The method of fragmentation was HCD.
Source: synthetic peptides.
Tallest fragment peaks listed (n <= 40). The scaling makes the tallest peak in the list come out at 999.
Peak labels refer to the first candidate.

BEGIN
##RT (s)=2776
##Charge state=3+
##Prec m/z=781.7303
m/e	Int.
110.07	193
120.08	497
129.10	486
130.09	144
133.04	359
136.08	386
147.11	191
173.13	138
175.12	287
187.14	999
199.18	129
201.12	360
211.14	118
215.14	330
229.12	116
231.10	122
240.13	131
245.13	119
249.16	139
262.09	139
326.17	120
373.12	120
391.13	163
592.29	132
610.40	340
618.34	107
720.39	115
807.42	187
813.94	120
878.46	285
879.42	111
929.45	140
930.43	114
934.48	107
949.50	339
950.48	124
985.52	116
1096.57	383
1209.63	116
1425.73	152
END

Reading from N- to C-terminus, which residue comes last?
Lysine [K].

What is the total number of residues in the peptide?
Its length is 21 residues.

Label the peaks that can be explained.
147.11 y1 +K | 592.29 y5 | 720.39 y6 +K | 807.42 y7 +S | 878.46 y8 +A | 949.50 y9 +A | 1096.57 y10 +F | 1209.63 y11 +I | 1425.73 y13 +TD | 934.48 y17++ | 215.14 b2 +TL | 129.10 y1-H2O | 130.09 y1-NH3 | 187.14 a2 | 173.13 int(TV-CO) | 201.12 int(TV) | 229.12 int(DI) | 231.10 int(TE) | 262.09 int(C[+57.0215]T) | 373.12 int(C[+57.0215]TE-H2O) | 391.13 int(C[+57.0215]TE) | 120.08 Imm-F | 133.04 Imm-C(cam)

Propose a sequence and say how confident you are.
TLC[+57.0215]TELTVTDIFAASKNTTEK
Probability: 99%
Other contenders: nothing close

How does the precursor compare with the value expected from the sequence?
The deviation from the calculated m/z of 781.7298 is +0.7 ppm.

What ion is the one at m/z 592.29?
The peak at m/z 592.29 belongs to y5, i.e. the last 5 residues (NTTEK), charge 1+.